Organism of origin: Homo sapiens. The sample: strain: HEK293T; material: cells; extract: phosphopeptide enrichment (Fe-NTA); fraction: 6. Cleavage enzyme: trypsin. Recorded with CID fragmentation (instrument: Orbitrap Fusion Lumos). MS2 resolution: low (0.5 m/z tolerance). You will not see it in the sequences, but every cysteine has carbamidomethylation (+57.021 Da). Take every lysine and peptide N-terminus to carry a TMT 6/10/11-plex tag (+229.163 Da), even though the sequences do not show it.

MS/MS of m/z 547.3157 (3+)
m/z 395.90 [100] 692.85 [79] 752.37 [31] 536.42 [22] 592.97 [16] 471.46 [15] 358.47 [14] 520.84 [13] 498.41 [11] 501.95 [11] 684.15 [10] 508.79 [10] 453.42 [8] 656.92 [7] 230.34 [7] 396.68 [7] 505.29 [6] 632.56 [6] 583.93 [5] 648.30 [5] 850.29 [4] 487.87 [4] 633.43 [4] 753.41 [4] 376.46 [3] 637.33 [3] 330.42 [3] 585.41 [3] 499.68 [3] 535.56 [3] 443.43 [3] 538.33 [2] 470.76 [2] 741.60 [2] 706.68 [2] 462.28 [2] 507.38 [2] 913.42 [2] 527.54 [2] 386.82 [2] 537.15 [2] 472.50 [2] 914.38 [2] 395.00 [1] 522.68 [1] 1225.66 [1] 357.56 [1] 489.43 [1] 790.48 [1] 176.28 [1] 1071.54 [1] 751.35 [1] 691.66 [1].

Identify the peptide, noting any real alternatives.
QLPS[Phospho]DGKK - 99%

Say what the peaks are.
330.42  a1
376.46  y1
395.90  y3^2+ or y7-H3PO4^3+
443.43  a2
453.42  y4^2+ or b2-H2O
471.46  b2
472.50  b2 iso1
487.87  y5-H3PO4^2+
536.42  y6-H3PO4^2+
583.93  b7-H3PO4^2+
585.41  y6^2+
592.97  y7-H3PO4^2+
752.37  b5-H3PO4
753.41  b5-H3PO4 iso1

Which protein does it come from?
ATP-binding cassette sub-family C member 4 (ABCC4, O15439), residues 401 to 408.

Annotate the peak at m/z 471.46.
At m/z 471.46 the ion is b2, which denotes the first 2 residues (QL), charge 1+.

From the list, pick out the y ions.
y1 and y6.